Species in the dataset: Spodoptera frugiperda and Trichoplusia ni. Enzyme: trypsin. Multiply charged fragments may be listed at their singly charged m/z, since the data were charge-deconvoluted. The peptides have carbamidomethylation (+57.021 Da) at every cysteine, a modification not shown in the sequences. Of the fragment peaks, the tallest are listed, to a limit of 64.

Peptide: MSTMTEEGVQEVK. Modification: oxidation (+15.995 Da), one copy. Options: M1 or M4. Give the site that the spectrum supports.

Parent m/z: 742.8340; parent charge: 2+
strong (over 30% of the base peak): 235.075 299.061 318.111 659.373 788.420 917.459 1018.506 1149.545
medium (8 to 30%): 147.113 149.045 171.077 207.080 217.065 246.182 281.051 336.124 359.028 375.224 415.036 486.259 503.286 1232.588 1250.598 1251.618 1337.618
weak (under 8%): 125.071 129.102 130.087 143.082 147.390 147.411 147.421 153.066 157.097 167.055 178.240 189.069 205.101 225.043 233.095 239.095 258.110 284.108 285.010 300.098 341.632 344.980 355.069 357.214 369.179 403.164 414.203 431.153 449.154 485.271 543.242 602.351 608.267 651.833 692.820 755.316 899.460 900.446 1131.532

It sits on M1: M(+15.99)STMTEEGVQEVK. M1 accounts for b(2) at 235.075, y(10) at 1149.545 and y(11) at 1250.598, which M4 cannot do.

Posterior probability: 99%
Fragment matches:
mz,ion
1018.506,y(9)
1149.545,y(10)
235.075,b(2)
917.459,y(8)
659.373,y(6)
788.420,y(7)
318.111,b(3)-H2O
1250.598,y(11)
207.080,a(2)
336.124,b(3)
503.286,y(4)
1232.588,y(11)-H2O
217.065,b(2)-H2O
246.182,y(2)
147.113,y(1)
1337.618,y(12)
171.077,b(2)-CH4SO
375.224,y(3)
486.259,y(4)-NH3
258.110,internal QE
357.214,y(3)-H2O
485.271,y(4)-H2O
129.102,y(1)-H2O
1131.532,y(10)-H2O
233.095,internal TM
602.351,y(5)
449.154,b(4)-H2O
205.101,internal TM-CO
130.087,y(1)-NH3
403.164,b(4)-CH4SO
157.097,internal GV